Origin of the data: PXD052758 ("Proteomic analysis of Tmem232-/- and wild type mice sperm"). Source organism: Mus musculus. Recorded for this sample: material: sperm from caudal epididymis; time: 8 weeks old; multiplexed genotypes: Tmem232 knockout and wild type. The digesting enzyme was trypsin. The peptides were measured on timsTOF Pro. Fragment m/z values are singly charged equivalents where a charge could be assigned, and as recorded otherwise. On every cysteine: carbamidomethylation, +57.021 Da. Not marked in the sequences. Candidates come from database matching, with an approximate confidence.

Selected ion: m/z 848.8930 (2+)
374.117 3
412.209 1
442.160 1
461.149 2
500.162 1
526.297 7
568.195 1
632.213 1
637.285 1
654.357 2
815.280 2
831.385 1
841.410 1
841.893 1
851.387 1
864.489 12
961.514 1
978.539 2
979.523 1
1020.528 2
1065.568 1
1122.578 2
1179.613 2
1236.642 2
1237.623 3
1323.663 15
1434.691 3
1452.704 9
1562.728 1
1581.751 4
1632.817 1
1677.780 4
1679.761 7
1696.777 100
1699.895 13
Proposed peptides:
1. DEESGGGSNPLQHLEK (firm)
Modified residues: none | Chemical formula: C69H109N21O29 | Matched intensity: 80% | Cleavages seen: 11 of 15 | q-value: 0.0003 | Order not fixed by the main ion series: P10-L11, H13-K16
Fragment matches:
374.117 3 b3
412.209 1 n/a
442.160 1 n/a
461.149 2 b4
500.162 1 b5-H2O
526.297 7 y4
568.195 1 n/a
632.213 1 b7
637.285 1 n/a
654.357 2 y5
815.280 2 b9-H2O
831.385 1 n/a
841.410 1 n/a
841.893 1 n/a
851.387 1 n/a
864.489 12 y7
961.514 1 y8-NH3
978.539 2 y8
979.523 1 n/a
1020.528 2 n/a
1065.568 1 y9
1122.578 2 y10
1179.613 2 y11
1236.642 2 y12
1237.623 3 n/a
1323.663 15 y13
1434.691 3 y14-H2O
1452.704 9 y14
1562.728 1 n/a
1581.751 4 y15
1632.817 1 n/a
1677.780 4 n/a
1679.761 7 n/a
1696.777 100 prec
1699.895 13 n/a